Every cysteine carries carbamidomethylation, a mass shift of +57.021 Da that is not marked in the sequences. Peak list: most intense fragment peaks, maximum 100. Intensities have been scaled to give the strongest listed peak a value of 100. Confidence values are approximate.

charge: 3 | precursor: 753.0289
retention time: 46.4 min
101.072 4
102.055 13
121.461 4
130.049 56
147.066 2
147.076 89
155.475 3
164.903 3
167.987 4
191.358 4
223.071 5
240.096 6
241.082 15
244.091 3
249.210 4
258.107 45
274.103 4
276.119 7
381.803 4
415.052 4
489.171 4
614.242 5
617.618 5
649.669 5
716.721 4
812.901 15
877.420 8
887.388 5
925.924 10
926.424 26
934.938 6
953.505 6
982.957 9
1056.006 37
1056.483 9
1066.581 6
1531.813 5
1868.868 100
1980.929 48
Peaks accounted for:
147.08 y1
276.12 y2
953.51 b8
812.90 b16^2
877.42 b17^2
1868.87 b18
934.94 b18^2
1056.01 b20^2
130.05 y1-NH3
258.11 y2-H2O
1056.48 y20-NH3^2
925.92 b18-H2O^2
926.42 b18-NH3^2
982.96 b19-NH3^2
244.09 int(QD)
274.10 int(DAS)
614.24 int(PGTNED)
101.07 immonium Q
102.06 immonium E
Peptide call: KPRSQLQDASSGPGTNEDLEQ (90%)
PTMs: none; Formula: C91H149N29O38; Calculated mass: 2256.0618 Da; Share of listed intensity explained: 76%; Protein: Gastrin (Gast, P48757); Location: 24-44; Precursor neutral mass: 2256.065 Da

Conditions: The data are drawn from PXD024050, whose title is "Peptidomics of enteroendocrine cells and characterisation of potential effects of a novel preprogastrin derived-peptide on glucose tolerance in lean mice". The analysed material came from Mus musculus. No digest: the peptides were measured without adding a protease. Instrument = Q Exactive.